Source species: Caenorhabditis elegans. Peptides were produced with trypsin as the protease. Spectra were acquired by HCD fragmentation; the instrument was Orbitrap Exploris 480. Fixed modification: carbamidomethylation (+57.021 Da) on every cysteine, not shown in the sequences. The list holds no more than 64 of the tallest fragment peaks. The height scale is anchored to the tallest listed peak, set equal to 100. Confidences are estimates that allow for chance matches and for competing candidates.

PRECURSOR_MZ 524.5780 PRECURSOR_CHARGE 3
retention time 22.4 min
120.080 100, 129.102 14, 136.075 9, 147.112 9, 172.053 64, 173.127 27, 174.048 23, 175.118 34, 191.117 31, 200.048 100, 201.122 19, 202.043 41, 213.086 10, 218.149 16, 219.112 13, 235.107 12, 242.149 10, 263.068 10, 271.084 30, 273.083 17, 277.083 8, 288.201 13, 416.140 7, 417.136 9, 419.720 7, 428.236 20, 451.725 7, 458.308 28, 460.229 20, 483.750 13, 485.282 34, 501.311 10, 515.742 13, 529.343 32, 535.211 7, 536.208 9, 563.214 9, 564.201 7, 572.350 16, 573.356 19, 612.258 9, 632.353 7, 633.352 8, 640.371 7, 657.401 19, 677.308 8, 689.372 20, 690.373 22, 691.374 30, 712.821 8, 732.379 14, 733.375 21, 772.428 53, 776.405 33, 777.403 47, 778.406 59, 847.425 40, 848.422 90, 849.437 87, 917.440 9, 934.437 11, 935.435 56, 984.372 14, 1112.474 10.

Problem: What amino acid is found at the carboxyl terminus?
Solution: K, that is, lysine.

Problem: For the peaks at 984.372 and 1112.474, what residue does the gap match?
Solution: Peak-to-peak difference 128.102; matches lysine (K), residue mass 128.095.

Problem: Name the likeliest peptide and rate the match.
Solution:
1. FAIQKEEYDDDAK, 99%

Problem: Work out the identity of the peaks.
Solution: 147.112 is y1+ +K, 218.149 is y2+ +A, 984.372 is y8+, 1112.474 is y9+ +K, 677.308 is y11++ +IQ, 712.821 is y12++ +A, 219.112 is b2+ +FA, 129.102 is y1-H2O+, 201.122 is y2-NH3+, 612.258 is y10-NH3++, 191.117 is a2+, 120.080 is immonium F, 136.075 is immonium Y

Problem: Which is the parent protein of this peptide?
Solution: DnaJ homolog dnj-2 (dnj-2, Q17433), residues 247 to 259; the same sequence is also encoded elsewhere (other genes: 2).

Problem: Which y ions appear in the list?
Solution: y1, y2, y8, y9, y11 and y12.

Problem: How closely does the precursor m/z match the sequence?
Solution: The theoretical value, m/z 524.5790, yields a relative error of -1.9 ppm.

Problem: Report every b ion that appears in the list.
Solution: b2.